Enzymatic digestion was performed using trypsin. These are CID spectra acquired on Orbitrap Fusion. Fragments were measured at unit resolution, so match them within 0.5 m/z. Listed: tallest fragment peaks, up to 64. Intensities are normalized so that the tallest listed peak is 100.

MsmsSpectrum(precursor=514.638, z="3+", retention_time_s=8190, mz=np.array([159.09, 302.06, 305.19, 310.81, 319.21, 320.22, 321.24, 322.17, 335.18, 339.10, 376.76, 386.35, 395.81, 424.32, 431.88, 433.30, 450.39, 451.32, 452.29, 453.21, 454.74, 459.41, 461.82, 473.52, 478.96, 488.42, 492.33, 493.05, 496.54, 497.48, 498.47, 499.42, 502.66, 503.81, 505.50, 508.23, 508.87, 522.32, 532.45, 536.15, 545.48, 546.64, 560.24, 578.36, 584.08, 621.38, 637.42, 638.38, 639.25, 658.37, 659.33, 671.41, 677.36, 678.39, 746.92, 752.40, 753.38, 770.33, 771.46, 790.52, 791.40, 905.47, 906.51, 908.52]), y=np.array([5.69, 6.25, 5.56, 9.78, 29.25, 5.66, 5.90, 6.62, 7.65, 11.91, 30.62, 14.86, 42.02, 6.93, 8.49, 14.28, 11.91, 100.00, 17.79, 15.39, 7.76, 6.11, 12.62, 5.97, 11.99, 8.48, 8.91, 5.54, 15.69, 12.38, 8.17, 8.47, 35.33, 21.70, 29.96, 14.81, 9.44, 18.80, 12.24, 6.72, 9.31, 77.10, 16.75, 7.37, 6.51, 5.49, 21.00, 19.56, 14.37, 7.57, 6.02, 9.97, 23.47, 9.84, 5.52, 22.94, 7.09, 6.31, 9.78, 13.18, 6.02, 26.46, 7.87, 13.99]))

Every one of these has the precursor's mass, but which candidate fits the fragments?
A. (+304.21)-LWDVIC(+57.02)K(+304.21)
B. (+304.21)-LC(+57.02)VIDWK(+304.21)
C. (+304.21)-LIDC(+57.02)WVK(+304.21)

B

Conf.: 95%
Ion assignments:
- 159.09: Imm-W
- 319.21: y_2++
- 376.76: y_3++
- 395.81: b_4++
- 424.32: y_4-H2O++
- 433.30: y_4++ or y_1-H2O
- 451.32: y_1
- 452.29: y_1 iso1
- 508.87: precursor-H2O+++
- 546.64: b_6++
- 560.24: b_2-H2O
- 578.36: b_2
- 637.42: y_2
- 677.36: b_3
- 678.39: b_3 iso1
- 752.40: y_3
- 753.38: y_3 iso1
- 790.52: b_4
- 791.40: b_4 iso1
- 905.47: b_5
- 906.51: b_5 iso1